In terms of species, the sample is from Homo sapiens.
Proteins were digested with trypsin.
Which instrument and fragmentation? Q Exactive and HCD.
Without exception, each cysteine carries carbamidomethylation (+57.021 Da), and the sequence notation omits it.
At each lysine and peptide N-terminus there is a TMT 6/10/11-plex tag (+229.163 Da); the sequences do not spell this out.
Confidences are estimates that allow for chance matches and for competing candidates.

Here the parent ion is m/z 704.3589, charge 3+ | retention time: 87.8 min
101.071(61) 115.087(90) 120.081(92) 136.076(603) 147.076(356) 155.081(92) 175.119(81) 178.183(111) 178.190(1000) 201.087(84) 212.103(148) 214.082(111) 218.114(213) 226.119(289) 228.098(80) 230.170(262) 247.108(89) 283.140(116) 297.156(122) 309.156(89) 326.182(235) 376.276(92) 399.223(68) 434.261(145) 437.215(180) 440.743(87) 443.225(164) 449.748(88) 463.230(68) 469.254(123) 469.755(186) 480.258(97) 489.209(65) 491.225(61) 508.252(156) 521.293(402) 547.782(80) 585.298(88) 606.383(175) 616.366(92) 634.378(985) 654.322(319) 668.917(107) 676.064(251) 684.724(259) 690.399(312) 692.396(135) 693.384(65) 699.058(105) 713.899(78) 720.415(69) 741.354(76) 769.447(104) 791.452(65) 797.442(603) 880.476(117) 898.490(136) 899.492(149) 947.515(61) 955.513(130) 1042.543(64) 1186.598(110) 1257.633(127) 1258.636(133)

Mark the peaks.
147.076 = y1, 218.114 = y2, 443.225 = y4, 654.322 = y7, 741.354 = y8, 434.261 = b2, 521.293 = b3, 634.378 = b4, 797.442 = b5, 898.490 = b6, 955.513 = b7, 1042.543 = b8, 1186.598 = b10, 1257.633 = b11, 201.087 = y2-17, 616.366 = b4-18, 880.476 = b6-18, 606.383 = a4, 769.447 = a5, 155.081 = internal-PG, 212.103 = internal-PGG, 226.119 = internal-PQ, 283.140 = internal-GPQ, 297.156 = internal-PQA, 309.156 = internal-PGGP, 437.215 = internal-PGGPQ, 508.252 = internal-PGGPQA, 101.071 = immonium Q, 120.081 = immonium F, 136.076 = immonium Y, 230.170 = whole tag, 899.492 = b6 isotope, 1258.636 = b11 isotope

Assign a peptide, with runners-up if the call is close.
GFSLYTGSSGALSPGGPQAQ (very strong)